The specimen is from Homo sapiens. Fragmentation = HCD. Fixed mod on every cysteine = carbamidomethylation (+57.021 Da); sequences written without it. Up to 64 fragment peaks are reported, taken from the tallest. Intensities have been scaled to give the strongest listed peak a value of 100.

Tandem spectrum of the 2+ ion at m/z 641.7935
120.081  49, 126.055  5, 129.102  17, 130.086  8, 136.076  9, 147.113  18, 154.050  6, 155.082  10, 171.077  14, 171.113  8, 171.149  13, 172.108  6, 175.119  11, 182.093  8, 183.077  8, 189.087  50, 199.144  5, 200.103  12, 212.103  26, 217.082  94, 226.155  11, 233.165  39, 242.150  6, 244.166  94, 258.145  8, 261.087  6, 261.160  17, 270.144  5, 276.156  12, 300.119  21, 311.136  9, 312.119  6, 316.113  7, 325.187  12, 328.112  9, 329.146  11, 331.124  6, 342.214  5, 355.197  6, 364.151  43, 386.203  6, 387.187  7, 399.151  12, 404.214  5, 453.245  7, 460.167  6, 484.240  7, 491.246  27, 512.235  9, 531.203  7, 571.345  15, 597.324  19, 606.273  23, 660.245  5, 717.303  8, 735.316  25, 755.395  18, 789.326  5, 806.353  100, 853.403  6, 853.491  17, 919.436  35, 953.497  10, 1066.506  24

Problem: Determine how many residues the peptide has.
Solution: It has 11 residues.

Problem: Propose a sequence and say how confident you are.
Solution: SEFLAEDSQEK (99%)

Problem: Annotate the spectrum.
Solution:
- 120.08: imm. F
- 129.10: y1-H2O
- 130.09: y1-NH3
- 147.11: y1
- 189.09: a2
- 217.08: b2
- 233.17: int FL-CO
- 258.15: y2-H2O
- 261.16: int FL
- 276.16: y2
- 316.11: int AED
- 331.12: int DSQ
- 364.15: b3
- 386.20: y3-H2O
- 387.19: y3-NH3
- 404.21: y3
- 460.17: int EDSQ
- 491.25: y4
- 606.27: y5
- 717.30: y6-H2O
- 735.32: y6
- 789.33: y7-NH3
- 806.35: y7
- 919.44: y8
- 1066.51: y9

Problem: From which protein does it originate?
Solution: UDP-glucose:glycoprotein glucosyltransferase 1 (UGGT1, Q9NYU2), residues 65 to 75.

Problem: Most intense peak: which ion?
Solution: You are looking at y7 at m/z 806.353, which corresponds to the last 7 residues (AEDSQEK), charge 1+.